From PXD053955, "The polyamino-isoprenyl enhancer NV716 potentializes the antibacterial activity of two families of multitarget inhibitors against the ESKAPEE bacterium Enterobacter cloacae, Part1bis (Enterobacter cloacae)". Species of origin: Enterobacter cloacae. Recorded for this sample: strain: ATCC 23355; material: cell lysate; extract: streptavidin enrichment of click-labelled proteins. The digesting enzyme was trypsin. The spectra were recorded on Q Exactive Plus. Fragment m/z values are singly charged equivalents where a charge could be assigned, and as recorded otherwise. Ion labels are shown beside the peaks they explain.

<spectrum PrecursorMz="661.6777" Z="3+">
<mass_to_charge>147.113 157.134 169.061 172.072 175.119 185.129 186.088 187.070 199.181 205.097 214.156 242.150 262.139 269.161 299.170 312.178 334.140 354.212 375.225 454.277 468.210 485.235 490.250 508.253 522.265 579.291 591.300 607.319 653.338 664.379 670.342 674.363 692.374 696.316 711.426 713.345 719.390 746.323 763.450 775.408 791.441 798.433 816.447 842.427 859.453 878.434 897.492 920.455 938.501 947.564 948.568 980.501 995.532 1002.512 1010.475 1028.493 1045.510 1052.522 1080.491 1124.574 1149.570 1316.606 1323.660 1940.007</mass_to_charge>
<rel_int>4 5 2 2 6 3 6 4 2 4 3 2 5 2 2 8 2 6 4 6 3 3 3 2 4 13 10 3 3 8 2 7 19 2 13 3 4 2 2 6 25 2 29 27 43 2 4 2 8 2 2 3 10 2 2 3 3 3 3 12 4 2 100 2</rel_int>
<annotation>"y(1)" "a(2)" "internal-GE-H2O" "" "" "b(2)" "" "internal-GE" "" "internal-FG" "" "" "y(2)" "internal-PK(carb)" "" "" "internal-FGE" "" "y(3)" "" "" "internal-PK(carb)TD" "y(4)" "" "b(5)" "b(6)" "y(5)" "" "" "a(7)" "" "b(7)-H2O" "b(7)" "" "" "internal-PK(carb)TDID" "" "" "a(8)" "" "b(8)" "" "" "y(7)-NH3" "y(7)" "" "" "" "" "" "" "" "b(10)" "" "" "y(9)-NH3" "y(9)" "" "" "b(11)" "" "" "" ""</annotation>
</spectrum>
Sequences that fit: {"ALAEHGIVFGEPK(carb)TDIDK": "90%"}
Modifications: carbamylation on K13; Chemical formula: C88H139N23O29; Matched intensity: 47%; Bond coverage: 13 of 17; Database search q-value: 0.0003; Precursor neutral mass: 1982.011 Da; Residues whose order the peaks leave open: A1-L2, A3-H5, P12-K13